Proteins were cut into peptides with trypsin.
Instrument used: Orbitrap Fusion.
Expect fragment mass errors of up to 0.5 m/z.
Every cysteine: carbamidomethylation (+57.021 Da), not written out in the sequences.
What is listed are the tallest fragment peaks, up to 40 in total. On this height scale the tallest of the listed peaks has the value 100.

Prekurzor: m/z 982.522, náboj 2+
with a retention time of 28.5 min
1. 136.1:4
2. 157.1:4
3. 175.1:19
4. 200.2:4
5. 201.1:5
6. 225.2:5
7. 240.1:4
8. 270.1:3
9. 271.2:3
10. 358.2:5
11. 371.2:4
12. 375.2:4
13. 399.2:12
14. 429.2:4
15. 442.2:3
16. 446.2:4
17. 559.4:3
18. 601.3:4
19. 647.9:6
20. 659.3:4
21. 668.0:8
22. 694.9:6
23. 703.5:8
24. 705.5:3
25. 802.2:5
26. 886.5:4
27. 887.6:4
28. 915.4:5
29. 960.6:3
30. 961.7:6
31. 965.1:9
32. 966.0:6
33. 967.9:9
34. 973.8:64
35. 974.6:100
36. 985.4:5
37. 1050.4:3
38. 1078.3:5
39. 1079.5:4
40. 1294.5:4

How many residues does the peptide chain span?
17 residues in total.

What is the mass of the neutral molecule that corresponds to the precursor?
1963.029 Da, which is the difference m/z − 1.00728 multiplied by 2.

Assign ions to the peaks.
136.1 is imm Y; 157.1 is y1-H2O+; 175.1 is y1+; 271.2 is y2-NH3+; 358.2 is y3-NH3+; 371.2 is a3+; 375.2 is y3+; 399.2 is b3+; 429.2 is y4-NH3+; 446.2 is y4+; 559.4 is y5+; 601.3 is b5+; 668.0 is b11++; 703.5 is b12++; 802.2 is b7+; 886.5 is y8+; 915.4 is b8+; 973.8 is precursor-H2O++; 1050.4 is a9+; 1078.3 is b9+; 1079.5 is b9+ isotope

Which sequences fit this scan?
1) RLEMASNLYQQALASLR	99%

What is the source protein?
Integrator complex subunit 7 (defl, Q9VT41, Drosophila melanogaster), residues 634 to 650.

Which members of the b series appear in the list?
b3, b5, b7, b8, b9, b11 and b12.

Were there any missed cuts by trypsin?
The number of missed sites is 1: after R1.

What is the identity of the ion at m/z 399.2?
That's b3+ at m/z 399.2, in other words the first 3 residues (RLE), charge 1+.